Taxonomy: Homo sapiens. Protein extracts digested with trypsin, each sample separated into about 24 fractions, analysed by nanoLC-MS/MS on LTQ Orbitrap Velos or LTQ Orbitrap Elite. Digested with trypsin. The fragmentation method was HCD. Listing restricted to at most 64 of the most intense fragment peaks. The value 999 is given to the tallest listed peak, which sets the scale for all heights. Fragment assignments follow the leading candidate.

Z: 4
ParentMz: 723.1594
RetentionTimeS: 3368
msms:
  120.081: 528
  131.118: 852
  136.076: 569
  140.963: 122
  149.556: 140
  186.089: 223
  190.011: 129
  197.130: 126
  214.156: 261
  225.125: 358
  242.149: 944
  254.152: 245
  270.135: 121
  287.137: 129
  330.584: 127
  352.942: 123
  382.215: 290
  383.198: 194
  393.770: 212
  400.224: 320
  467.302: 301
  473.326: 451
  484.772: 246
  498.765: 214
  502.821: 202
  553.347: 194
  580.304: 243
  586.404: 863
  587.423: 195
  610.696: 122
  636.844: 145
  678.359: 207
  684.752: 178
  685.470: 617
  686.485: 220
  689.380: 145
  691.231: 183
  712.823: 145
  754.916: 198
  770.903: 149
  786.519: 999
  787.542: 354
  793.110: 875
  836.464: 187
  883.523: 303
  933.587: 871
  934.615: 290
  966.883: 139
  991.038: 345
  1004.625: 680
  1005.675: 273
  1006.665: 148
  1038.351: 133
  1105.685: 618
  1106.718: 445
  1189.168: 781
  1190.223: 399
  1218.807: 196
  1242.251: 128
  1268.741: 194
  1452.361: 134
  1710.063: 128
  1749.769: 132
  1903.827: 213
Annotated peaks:
  120.081 imm(F)
  136.076 imm(Y)
  186.089 int. QG
  197.130 int. PV
  214.156 a2
  225.125 b2-NH3
  242.149 b2
  287.137 int. QGT
  382.215 b4-H2O
  383.198 b4-NH3
  393.770 y7^2
  400.224 b4
  467.302 y8^2
  473.326 y4
  502.821 y9^2
  553.347 y10^2
  586.404 y5
  685.470 y6
  754.916 b14^2
  786.519 y7
  793.110 y21^3
  933.587 y8
  1004.625 y9
  1105.685 y10
  1189.168 y21^2
Top hit: LQGTLPVEARENSLYLTAFTVIGIRK
Assignment confidence: 90%
Runners-up: none in contention
Modified residues: none
Theoretical neutral mass: 2888.6124 Da
Mass error: -1.3 ppm
Bonds covered: 11 of 25
Protein: Complement C5 (C5, P01031)
Organism: Homo sapiens
Neutral mass: 2888.608 Da